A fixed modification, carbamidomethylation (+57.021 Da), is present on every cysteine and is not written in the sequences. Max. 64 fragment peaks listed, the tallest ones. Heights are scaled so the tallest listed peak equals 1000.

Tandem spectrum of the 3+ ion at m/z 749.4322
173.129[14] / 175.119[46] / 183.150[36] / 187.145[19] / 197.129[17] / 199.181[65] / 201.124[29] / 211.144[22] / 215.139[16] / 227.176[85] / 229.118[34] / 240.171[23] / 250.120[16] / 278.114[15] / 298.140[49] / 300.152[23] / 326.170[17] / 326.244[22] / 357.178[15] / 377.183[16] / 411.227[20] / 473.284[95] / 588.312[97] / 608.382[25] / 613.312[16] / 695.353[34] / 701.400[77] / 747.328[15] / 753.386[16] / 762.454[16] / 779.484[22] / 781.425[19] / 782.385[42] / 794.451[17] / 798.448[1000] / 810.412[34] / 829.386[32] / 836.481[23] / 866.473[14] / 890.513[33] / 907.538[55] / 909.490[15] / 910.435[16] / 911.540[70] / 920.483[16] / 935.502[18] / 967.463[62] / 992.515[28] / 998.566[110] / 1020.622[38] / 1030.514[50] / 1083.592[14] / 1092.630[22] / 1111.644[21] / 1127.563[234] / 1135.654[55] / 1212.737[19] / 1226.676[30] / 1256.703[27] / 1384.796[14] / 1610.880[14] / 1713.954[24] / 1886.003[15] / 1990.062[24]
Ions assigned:
175.119,y1 +R
473.284,y4 +ANL
588.312,y5 +D
701.400,y6 +L
798.448,y7 +P
911.540,y8 +L
998.566,y9 +S
1111.644,y10 +L
1226.676,y11 +D
227.176,b2 +LI
326.244,b3 +V
608.382,b7
779.484,b8 +K[Carbamyl]
907.538,b10 +GA
1020.622,b11 +I
1135.654,b12 +D
781.425,y7-NH3
762.454,b8-NH3
890.513,b10-NH3
199.181,a2
173.129,LS-CO internal
183.150,LP-CO internal
201.124,LS internal
211.144,LP internal
229.118,ID internal
326.170,PLD internal
357.178,GAID internal
Leading candidate: LIVGPGAK[Carbamyl]GAIDLSLPLDANLR - very likely
Modified residues: carbamylation on K8; Share of listed intensity explained: 67%; Backbone bonds with an ion: 14 of 21; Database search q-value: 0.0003

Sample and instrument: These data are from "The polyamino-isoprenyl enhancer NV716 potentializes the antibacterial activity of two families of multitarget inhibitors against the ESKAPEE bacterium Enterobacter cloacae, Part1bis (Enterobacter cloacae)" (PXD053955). Species of origin: Enterobacter cloacae. Sample details: strain: ATCC 23355; material: cell lysate; extract: streptavidin enrichment of click-labelled proteins. Peptides were generated by digestion with trypsin. The data come from Q Exactive Plus. Note that fragments of known charge are reported as if singly charged.